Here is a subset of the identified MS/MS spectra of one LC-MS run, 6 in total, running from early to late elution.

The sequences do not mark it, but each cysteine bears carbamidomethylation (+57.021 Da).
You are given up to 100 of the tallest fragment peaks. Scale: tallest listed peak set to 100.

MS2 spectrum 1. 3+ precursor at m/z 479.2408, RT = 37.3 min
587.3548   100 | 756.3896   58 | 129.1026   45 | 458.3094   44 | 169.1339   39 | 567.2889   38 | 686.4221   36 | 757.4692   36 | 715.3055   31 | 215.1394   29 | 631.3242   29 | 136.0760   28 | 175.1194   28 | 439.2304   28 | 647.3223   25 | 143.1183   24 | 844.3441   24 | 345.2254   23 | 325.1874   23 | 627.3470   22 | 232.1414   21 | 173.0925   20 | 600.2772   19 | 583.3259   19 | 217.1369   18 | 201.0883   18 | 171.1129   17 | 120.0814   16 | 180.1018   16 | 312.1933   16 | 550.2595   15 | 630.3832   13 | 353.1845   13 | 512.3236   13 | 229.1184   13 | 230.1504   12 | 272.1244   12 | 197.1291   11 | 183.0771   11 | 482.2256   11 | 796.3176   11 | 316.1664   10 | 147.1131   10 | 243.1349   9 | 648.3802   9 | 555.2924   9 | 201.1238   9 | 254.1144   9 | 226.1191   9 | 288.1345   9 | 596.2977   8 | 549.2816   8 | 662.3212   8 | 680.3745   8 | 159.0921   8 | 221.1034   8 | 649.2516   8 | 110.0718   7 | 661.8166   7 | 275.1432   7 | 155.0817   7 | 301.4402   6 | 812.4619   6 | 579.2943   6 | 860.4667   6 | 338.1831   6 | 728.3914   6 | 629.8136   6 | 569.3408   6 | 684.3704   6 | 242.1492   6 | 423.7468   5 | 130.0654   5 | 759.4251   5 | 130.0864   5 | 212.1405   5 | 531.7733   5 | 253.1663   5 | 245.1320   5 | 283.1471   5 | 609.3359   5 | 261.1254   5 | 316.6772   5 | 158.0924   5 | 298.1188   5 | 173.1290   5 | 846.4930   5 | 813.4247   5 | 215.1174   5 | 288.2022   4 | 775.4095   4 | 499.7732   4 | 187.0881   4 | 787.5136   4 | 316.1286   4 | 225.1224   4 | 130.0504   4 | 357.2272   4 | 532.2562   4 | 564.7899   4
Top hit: LMEWTKPEVM(+15.99)R, probability 90%
PTMs: oxidation on M10; Formula: C63H102N16O18S2; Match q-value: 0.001; Source protein: Serpin B6 (serpinb14, E7EXC4); Residues: 313-323; Organism: Danio rerio; Measured neutral mass: 1434.701 Da
Explained peaks: y1 175.1194 | y5 647.3223 | a2 217.1369 | y4 550.2595 | y9²⁺ 596.2977 | y10²⁺ M+1 662.3212 | immonium W 159.0921 | y10²⁺ 661.8166 | y7-CH4SO 812.4619 | y10-CH4SO²⁺ 629.8136 | y8²⁺ 531.7733 | b2 245.1320 | y1-NH3 158.0924 | y6 775.4095 | y8-CH4SO²⁺ 499.7732 | y3-CH4SO 357.2272 | y4-H2O 532.2562
Apparently also in the isolation window: EAAVELLGR, charge 2, m/z 479.27; its peaks: b2 201.0883 | y2 232.1414 | b3 272.1244 | y3 345.2254 | y4 458.3094 | y5 587.3548 | y6 686.4221

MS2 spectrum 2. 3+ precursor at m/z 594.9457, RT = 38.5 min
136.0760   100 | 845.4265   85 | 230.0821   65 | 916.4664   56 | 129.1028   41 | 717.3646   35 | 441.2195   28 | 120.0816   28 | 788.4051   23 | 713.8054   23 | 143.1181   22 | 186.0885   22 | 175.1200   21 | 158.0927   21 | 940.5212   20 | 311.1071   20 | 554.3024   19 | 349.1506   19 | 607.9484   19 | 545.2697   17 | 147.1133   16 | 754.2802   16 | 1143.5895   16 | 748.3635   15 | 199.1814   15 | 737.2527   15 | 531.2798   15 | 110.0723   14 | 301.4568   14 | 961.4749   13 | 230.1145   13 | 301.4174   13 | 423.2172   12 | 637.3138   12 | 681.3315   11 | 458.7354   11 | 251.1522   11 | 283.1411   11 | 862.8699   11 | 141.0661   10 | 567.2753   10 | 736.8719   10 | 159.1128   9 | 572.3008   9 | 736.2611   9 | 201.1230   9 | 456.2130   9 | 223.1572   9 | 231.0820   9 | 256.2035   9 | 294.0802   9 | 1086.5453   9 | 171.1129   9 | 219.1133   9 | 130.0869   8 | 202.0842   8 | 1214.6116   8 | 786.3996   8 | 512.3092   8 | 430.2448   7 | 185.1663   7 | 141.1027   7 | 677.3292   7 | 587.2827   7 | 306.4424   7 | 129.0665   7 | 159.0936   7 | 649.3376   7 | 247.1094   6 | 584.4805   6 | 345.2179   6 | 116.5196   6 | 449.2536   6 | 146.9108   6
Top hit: YM(+15.99)NSGAGGLAGAYIHER, probability 99%
PTMs: oxidation on M2; Formula: C76H115N23O25S; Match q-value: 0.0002; Source protein: Kynureninase (kynu, A0A0R4IQY2); Residues: 269-285; Organism: Danio rerio; Measured neutral mass: 1781.815 Da
Explained peaks: immonium Y 136.0760 | y7 845.4265 | y8 916.4664 | y5 717.3646 | y3 441.2195 | y6 788.4051 | internal GL-CO 143.1181 | internal GAG 186.0885 | y1 175.1200 | y1-NH3 158.0927 | b2 311.1071 | y4 554.3024 | b8 754.2802 | y11 1143.5895 | b8-NH3 737.2527 | immonium H 110.0723 | y7²⁺ 423.2172 | y8²⁺ 458.7354 | internal IH 251.1522 | y15²⁺ 736.8719 | y11²⁺ 572.3008 | b8-H2O 736.2611 | internal IH-CO 223.1572 | internal GL 171.1129 | internal NS 202.0842 | y12 1214.6116 | internal GA 129.0665 | b2-CH4SO 247.1094

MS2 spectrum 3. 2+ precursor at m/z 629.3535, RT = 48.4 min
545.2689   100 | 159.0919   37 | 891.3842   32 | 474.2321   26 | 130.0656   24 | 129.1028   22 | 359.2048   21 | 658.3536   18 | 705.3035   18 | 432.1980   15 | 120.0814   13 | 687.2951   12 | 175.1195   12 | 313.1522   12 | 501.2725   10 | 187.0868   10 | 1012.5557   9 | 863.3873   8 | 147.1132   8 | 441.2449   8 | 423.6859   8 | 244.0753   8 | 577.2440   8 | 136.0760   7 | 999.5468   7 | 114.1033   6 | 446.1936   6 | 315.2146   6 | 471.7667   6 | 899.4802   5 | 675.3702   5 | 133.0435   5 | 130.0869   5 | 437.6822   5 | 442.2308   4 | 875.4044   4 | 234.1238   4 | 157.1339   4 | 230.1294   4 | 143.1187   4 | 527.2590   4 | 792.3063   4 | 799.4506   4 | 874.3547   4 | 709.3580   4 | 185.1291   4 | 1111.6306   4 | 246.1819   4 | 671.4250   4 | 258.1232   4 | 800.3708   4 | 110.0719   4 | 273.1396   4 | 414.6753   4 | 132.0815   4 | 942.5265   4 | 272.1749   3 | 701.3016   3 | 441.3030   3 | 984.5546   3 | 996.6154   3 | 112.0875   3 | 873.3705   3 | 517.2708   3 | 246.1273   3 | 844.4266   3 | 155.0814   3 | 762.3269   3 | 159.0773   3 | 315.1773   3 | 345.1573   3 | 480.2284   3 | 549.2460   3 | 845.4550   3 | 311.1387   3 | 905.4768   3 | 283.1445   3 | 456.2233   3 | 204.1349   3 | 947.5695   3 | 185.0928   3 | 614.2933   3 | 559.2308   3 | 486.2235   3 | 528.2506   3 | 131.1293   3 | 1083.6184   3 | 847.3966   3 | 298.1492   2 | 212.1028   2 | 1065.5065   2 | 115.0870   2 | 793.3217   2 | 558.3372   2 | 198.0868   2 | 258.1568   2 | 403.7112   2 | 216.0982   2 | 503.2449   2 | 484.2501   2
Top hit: YFYILASKPR, probability 90%
PTMs: none; Formula: C62H92N14O14; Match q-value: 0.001; Source protein: Si:ch211-93g23.2 (si:ch211-93g23.2, B7ZD59); Residues: 263-272; Organism: Danio rerio; Measured neutral mass: 1256.692 Da
Explained peaks: immonium F 120.0814 | y1 175.1195 | immonium Y 136.0760 | y6 671.4250 | y2 272.1749 | immonium R-NH3 112.0875 | b2 311.1387 | a2 283.1445 | y8 947.5695 | y5 558.3372

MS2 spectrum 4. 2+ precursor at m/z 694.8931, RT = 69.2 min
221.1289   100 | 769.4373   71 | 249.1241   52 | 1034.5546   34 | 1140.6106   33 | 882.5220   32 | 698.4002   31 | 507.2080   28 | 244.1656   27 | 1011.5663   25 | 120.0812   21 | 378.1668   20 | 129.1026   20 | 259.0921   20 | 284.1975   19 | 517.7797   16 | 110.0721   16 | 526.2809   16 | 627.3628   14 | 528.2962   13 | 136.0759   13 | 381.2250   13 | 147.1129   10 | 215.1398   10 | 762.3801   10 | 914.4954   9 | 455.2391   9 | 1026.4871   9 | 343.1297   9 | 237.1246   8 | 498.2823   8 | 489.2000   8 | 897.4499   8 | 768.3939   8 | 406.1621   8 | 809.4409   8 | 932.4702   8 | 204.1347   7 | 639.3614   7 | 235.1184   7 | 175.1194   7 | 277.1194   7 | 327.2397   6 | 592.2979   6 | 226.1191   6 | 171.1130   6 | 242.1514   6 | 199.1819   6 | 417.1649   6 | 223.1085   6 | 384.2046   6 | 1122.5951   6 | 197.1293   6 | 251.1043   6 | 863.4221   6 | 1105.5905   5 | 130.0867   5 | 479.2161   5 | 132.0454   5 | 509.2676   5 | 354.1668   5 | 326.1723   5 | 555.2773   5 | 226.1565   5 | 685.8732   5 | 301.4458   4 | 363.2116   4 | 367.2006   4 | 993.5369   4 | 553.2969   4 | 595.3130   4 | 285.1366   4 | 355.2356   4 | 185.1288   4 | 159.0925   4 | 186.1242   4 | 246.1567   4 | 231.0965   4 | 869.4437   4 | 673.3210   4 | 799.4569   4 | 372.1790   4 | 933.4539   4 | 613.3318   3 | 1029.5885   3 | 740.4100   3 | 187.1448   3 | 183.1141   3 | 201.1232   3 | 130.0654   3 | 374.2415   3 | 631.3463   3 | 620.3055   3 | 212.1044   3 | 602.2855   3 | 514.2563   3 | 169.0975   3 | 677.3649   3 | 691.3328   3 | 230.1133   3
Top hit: LGLAPQITDLYGK, probability 90%
PTMs: none; Formula: C64H105N15O19; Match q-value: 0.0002; Source protein: Ras GTPase-activating-like protein IQGAP1 isoform X1 (iqgap1, A0AC58FXE0); Residues: 160-172; Organism: Danio rerio; Measured neutral mass: 1387.772 Da
Explained peaks: y9 1034.5546 | y1-H2O 129.1026 | b3 284.1975 | y9²⁺ 517.7797 | immonium Y 136.0759 | y1 147.1129 | y7 809.4409 | y2 204.1347 | a4 327.2397 | b2 171.1130 | y10 1105.5905 | y1-NH3 130.0867 | y9-NH3²⁺ 509.2676 | y3 367.2006 | y10²⁺ 553.2969 | y5 595.3130 | b4 355.2356 | y2-H2O 186.1242

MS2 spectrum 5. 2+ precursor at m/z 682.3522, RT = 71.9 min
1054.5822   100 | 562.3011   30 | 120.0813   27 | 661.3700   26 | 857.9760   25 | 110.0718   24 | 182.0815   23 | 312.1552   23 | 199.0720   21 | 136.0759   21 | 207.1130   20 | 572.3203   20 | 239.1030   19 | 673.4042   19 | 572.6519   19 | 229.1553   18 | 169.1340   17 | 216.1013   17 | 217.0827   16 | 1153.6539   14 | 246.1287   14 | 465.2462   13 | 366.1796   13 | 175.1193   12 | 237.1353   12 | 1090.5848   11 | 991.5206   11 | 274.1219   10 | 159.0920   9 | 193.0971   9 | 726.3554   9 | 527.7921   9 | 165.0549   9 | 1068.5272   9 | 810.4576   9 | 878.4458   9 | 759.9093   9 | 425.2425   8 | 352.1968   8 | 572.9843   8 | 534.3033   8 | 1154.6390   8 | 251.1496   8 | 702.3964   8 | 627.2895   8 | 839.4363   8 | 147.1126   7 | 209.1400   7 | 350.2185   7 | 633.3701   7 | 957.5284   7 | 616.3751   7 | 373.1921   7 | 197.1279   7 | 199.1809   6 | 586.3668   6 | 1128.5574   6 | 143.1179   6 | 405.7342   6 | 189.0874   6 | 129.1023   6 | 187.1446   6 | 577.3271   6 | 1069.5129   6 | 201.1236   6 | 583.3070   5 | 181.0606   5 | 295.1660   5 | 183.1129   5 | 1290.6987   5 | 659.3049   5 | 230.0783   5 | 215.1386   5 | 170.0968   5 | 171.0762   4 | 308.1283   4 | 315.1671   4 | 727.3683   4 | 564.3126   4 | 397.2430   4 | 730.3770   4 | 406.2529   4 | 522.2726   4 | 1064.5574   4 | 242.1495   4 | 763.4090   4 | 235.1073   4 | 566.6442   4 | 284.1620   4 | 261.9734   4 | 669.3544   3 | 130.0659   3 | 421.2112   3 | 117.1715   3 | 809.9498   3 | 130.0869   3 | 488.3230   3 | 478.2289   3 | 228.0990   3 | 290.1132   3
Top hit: CLVIDIQAFER, probability 90%
PTMs: only the fixed ones; Formula: C60H98N16O18S; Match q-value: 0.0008; Source protein: cAMP-dependent protein kinase type II-alpha regulatory subunit (prkar2aa, A9C3T0); Residues: 355-365; Organism: Danio rerio; Measured neutral mass: 1362.690 Da
Explained peaks: immonium F 120.0813 | a2 246.1287 | y1 175.1193 | y9 1090.5848 | y8 991.5206 | b2 274.1219 | y7 878.4458 | b3 373.1921 | y4 522.2726 | y6 763.4090
Apparently also in the isolation window: ESLPVDLHVPFHSLQAVR, charge 3, m/z 682.04; its peaks: b2 217.0827 | y5 586.3668 | y6 673.4042 | y7 810.4576 | y8 957.5284 | y9 1054.5822 | y10 1153.6539

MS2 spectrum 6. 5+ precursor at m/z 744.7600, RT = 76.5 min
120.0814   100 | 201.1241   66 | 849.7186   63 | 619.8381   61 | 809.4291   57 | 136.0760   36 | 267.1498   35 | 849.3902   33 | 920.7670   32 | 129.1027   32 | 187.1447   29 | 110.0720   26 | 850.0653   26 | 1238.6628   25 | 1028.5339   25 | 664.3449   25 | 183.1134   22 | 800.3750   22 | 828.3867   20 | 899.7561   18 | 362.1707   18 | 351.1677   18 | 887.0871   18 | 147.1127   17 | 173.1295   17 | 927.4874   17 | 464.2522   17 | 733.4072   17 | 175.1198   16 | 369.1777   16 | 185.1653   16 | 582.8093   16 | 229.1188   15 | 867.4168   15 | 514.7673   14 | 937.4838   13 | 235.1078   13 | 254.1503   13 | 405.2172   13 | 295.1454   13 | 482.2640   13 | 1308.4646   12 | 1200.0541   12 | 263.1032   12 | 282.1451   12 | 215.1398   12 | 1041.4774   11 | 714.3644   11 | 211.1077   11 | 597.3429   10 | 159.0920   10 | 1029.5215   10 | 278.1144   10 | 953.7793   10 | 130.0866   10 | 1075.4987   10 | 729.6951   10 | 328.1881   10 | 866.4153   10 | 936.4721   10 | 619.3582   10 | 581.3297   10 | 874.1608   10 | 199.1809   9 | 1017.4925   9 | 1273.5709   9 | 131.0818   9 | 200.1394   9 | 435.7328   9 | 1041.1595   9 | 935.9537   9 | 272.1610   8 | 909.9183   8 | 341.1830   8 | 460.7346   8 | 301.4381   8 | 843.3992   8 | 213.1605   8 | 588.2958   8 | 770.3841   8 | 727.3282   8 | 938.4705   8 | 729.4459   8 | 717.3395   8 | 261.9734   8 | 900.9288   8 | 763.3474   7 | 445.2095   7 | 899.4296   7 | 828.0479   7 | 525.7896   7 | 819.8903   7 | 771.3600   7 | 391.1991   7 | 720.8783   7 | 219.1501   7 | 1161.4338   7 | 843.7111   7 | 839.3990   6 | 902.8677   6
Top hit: EVASLVDFVTIM(+15.99)SYDYHGHWDPITGHNSPLFR, probability 99%
PTMs: oxidation on M12; Formula: C170H243N43O50S; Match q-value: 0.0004; Source protein: chitinase (chia.1, Q7ZVF1); Residues: 200-231; Organism: Danio rerio; Measured neutral mass: 3718.764 Da
Explained peaks: immonium F 120.0814 | a2 201.1241 | y21³⁺ M+1 849.7186 | y11²⁺ 619.8381 | immonium Y 136.0760 | y21³⁺ 849.3902 | y23³⁺ 920.7670 | internal TI-CO 187.1447 | immonium H 110.0720 | y11 1238.6628 | y9 1028.5339 | y20³⁺ 800.3750 | b21³⁺ M+1 828.3867 | internal VDF 362.1707 | y22³⁺ 887.0871 | y8 927.4874 | y8²⁺ 464.2522 | y6 733.4072 | y1 175.1198 | b4-H2O 369.1777 | internal LV-CO 185.1653 | b2 229.1188 | y15²⁺ 867.4168 | y9²⁺ 514.7673 | internal DF-CO 235.1078 | b5-H2O 482.2640 | y20²⁺ 1200.0541 | internal DF 263.1032 | b3-H2O 282.1451 | internal TI 215.1398 | b7 714.3644 | b2-H2O 211.1077 | immonium W 159.0920 | y24³⁺ 953.7793 | internal LVD 328.1881 | y5 619.3582 | b6-H2O 581.3297 | y17²⁺ 1017.4925 | y21²⁺ 1273.5709 | y7²⁺ 435.7328 | y26³⁺ 1041.1595 | y16²⁺ 935.9537 | a3 272.1610 | internal LV 213.1605 | y13²⁺ 770.3841 | b21³⁺ 828.0479 | y19³⁺ 771.3600

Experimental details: The sample was prepared from Danio rerio. Sample details: material: gastrointestinal tract. The protease here was trypsin. The peptide ions were fragmented by HCD; the mass spectrometer was Q Exactive HF.